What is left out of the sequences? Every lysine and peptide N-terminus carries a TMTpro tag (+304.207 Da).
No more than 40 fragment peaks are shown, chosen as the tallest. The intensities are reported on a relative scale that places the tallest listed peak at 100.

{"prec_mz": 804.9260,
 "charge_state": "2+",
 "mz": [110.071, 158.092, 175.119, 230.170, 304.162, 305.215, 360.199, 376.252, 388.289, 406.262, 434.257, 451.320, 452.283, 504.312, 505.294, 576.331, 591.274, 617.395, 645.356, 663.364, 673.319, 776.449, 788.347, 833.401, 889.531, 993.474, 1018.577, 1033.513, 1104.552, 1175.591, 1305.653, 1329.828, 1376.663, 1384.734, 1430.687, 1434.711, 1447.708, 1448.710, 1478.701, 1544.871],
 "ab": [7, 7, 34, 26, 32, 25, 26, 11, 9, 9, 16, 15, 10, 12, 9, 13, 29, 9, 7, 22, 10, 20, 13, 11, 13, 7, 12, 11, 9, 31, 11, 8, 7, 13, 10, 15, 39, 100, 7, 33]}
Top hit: EAASLLETGEER
Confidence in the match: 0.99
Modified residues: only the fixed ones; Chemical formula: C61[13C]7H114N16[15N]2O26; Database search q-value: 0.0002; Organism: Mus musculus
Fragment annotation: y(1)-NH3 = 158.092, y(1) = 175.119, y(2) = 304.162, cleaved tag = 305.215, a(1) = 406.262, b(1) = 434.257, b(2) = 505.294, b(3) = 576.331, y(5) = 591.274, b(4)-H2O = 645.356, b(4) = 663.364, b(5) = 776.449, y(7) = 833.401, b(6) = 889.531, b(7) = 1018.577, y(9) = 1033.513, y(10) = 1104.552, y(11) = 1175.591

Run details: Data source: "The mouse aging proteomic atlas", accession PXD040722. The sample derives from Mus musculus. Conditions of this sample: strain: C57BL/6J; genotype: wild type; mixed in run: ages 6, 15, 24 and 30 months. For digestion, trypsin was used. Instrument = Orbitrap Fusion Lumos.